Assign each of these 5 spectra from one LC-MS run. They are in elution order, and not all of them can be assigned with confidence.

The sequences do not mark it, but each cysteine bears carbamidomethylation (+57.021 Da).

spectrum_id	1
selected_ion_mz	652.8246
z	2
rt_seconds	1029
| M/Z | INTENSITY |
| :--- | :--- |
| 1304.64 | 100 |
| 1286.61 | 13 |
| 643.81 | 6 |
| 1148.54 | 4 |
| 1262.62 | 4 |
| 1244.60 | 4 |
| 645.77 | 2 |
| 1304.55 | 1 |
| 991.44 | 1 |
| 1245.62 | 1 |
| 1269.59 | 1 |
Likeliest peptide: FEEEEGRRPR
Probability: 60%
Next best: none
What each peak is:
  1304.64 p
  643.81 p-18^2

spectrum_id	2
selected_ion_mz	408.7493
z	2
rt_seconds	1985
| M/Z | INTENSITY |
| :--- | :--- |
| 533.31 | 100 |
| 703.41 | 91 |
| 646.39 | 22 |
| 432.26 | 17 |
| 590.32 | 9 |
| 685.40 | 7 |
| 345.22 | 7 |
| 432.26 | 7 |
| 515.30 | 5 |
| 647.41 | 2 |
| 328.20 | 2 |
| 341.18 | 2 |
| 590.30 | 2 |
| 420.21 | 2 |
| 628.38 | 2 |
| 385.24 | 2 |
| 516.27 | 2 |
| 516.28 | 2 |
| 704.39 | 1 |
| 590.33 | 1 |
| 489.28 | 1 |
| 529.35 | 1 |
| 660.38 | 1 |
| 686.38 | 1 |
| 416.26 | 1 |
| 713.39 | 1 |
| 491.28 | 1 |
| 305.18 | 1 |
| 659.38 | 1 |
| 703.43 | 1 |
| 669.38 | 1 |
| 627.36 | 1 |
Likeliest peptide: LGITSLGR
Probability: 99%
Next best: none
Calculated mass: 815.4865 Da
What each peak is:
  533.31 y5
  703.41 y7
  646.39 y6
  432.26 y4
  685.40 y7-18
  345.22 y3
  515.30 y5-18
  328.20 y3-17
  628.38 y6-18
  385.24 b4
  516.28 y5-17
  686.38 y7-17

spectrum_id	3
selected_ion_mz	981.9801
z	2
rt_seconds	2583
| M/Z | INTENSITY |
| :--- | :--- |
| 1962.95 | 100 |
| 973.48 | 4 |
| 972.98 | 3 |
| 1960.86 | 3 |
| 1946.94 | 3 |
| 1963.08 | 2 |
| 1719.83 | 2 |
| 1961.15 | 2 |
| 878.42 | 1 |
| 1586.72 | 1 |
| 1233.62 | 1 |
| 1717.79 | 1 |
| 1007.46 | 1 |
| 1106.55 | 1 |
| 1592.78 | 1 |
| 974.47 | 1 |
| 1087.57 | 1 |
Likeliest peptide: EIELEDKVENMGAQMVK
Probability: 90%
Next best: none
Calculated mass: 1961.9438 Da
Protein: Chaperonin GroEL (groL, A0A3M7TK91)
Species: Chryseobacterium nematophagum
What each peak is:
  1962.95 p
  973.48 p-17^2
  972.98 p-18^2
  878.42 y8
  1586.72 b14
  1717.79 b15
  1007.46 y9
  1106.55 y10

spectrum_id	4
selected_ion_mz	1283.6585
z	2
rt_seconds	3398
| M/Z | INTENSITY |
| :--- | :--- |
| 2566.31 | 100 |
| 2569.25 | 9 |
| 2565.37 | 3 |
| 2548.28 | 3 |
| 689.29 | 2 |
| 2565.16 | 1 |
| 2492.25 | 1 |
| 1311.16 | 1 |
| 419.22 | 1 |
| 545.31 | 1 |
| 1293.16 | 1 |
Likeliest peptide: IKDVIFLDEANILMSTTQDGSQK
Probability: 60%
Next best: none
What each peak is:
  2566.31 p
  419.22 y4

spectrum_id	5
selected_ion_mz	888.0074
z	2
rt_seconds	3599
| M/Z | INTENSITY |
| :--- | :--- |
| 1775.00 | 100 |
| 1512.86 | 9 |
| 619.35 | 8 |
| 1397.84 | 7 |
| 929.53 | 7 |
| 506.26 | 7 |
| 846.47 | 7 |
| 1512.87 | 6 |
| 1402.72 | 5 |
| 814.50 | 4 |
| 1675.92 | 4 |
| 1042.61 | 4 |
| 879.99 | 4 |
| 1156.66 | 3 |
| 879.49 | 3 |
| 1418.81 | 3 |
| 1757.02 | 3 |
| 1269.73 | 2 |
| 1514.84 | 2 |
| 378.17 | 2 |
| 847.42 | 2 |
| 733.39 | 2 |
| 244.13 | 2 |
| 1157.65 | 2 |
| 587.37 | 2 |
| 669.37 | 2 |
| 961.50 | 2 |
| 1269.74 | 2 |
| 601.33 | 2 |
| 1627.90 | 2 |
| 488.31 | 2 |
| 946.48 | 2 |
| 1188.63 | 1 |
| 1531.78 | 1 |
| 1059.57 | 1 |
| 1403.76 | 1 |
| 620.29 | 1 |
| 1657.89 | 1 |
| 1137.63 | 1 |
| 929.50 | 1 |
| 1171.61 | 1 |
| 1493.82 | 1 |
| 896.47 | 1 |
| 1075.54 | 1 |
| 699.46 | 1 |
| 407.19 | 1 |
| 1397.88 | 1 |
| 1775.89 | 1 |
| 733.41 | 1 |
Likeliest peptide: VYDKLNIDNIVDLLK
Probability: 99%
Next best: none
Calculated mass: 1773.9877 Da
What each peak is:
  1775.00 p
  1512.86 y13
  619.35 b5
  1397.84 y12
  929.53 y8
  506.26 b4
  846.47 b7
  1402.72 b12
  814.50 y7
  1675.92 y14
  1042.61 y9
  879.99 p-17^2 13C
  1156.66 y10
  879.49 p-17^2
  378.17 b3
  733.39 b6
  587.37 y5
  961.50 b8
  1269.74 y11
  601.33 b5-18
  488.31 y4
  1188.63 b10
  1171.61 b10-17
  1075.54 b9
  407.19 internal-YDK

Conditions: The biological material was derived from Chryseobacterium nematophagum. Recorded for this sample: material: culture supernatant (secreted proteins); genotype: wild type; time: overnight culture; extract: TCA precipitation. The protein sample was treated with trypsin for digestion. For these measurements the instrument was timsTOF HT.